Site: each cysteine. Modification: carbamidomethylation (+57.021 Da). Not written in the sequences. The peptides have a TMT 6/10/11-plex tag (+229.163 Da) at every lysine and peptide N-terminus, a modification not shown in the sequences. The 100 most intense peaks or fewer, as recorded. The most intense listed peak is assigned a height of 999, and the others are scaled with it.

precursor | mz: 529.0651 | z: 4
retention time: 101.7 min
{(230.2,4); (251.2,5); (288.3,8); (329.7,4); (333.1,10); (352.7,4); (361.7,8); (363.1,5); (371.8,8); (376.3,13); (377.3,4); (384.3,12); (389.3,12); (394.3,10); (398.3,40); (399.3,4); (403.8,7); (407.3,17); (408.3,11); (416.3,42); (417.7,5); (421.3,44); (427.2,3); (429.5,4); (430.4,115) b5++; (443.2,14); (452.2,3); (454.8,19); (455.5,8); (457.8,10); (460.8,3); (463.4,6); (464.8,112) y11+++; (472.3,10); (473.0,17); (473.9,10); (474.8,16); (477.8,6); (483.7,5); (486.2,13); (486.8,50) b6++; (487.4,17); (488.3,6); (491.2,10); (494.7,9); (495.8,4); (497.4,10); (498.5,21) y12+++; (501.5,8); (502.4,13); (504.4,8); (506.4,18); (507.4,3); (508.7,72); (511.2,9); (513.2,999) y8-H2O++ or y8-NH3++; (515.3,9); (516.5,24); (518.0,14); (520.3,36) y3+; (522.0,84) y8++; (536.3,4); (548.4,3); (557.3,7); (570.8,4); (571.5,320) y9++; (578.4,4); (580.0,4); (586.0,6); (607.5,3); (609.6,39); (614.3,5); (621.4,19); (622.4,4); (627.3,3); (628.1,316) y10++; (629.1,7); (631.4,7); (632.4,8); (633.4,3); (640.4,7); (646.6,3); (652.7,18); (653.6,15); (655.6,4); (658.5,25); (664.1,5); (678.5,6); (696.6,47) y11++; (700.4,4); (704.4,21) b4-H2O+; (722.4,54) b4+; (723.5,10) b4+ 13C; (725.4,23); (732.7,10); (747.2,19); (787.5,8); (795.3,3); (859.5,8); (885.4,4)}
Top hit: M(+15.99)MLTHLVVRPGLGSK [55%]; alternatively MM(+15.99)LTHLVVRPGLGSK [45%]
Observed mass: 2112.231 Da

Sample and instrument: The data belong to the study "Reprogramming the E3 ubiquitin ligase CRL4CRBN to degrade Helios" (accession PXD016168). Organism: Homo sapiens. Sample conditions: run type: fraction series; strain: Jurkat; material: cells; health: T-cell acute lymphoblastic leukemia cell line; time: 4 hours; tmt channels: vehicle (DMSO) x3, ALV1 1 µM, ALV2 1 µM; fraction: 24. Enzymatic digestion was performed using trypsin. Measured on Orbitrap Fusion Lumos (CID). MS2 resolution: low (0.5 m/z tolerance).